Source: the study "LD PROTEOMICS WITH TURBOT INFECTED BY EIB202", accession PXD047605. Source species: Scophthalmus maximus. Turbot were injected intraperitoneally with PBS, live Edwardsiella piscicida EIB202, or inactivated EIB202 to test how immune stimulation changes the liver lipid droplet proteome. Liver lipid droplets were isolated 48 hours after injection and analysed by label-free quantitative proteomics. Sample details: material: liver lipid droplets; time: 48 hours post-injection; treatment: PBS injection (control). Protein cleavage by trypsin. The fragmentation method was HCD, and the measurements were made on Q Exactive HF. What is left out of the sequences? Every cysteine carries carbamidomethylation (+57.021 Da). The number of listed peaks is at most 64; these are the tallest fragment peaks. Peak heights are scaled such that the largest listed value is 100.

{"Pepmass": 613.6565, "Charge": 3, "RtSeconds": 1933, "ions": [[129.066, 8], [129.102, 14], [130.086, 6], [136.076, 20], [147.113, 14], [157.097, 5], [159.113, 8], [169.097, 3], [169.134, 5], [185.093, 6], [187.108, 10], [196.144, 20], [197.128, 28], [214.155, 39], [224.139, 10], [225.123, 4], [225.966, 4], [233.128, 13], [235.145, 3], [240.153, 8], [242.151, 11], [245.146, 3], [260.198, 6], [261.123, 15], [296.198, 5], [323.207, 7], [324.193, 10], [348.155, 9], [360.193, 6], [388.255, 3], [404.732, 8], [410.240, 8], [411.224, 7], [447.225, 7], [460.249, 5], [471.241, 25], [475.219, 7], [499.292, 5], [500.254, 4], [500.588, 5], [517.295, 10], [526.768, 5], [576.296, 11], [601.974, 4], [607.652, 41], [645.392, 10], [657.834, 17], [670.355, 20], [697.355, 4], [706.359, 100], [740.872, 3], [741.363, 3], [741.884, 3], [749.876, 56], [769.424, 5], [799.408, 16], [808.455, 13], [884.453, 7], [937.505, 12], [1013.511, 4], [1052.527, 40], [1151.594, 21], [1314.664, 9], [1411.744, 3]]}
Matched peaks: 147.113 [y1]; 260.198 [y2]; 388.255 [y3]; 517.295 [y4]; 645.392 [y5]; 808.455 [y6]; 404.732 [y6(2+)]; 937.505 [y7]; 1052.527 [y8]; 526.768 [y8(2+)]; 1151.594 [y9]; 576.296 [y9(2+)]; 1314.664 [y10]; 657.834 [y10(2+)]; 706.359 [y11(2+)]; 749.876 [y12(2+)]; 500.254 [y12(3+)]; 799.408 [y13(2+)]; 242.151 [b2]; 129.102 [y1-H2O]; 130.086 [y1-NH3]; 499.292 [y4-H2O]; 460.249 [y7-H2O(2+)]; 697.355 [y11-H2O(2+)]; 740.872 [y12-H2O(2+)]; 741.363 [y12-NH3(2+)]; 224.139 [b2-H2O]; 225.123 [b2-NH3]; 323.207 [b3-H2O]; 324.193 [b3-NH3]; 410.240 [b4-H2O]; 411.224 [b4-NH3]; 670.355 [b6-H2O]; 769.424 [b7-H2O]; 884.453 [b8-H2O]; 214.155 [a2]; 607.652 [precursor-H2O(3+)]; 157.097 [internal SP-CO]; 159.113 [internal VS-CO]; 169.097 [internal VS-H2O]; 185.093 [internal SP]; 187.108 [internal VS]; 233.128 [internal PY-CO]; 261.123 [internal PY]; 348.155 [internal SPY]; 360.193 [internal PYV]; 447.225 [internal VSPY]; 475.219 [internal PYVD]; 136.076 [imm Y]; 500.588 [y12(3+) isotope]
Candidates: {"QIVSPYVDEYKEQLK": 0.99}
Modifications: none
Molecular formula: C84H131N19O27
Theoretical neutral mass: 1837.9462 Da
Error: +0.8 ppm
Bond coverage: 13 of 14
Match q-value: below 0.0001
Observed mass: 1837.948 Da
Stretches of unproven order: Q1-I2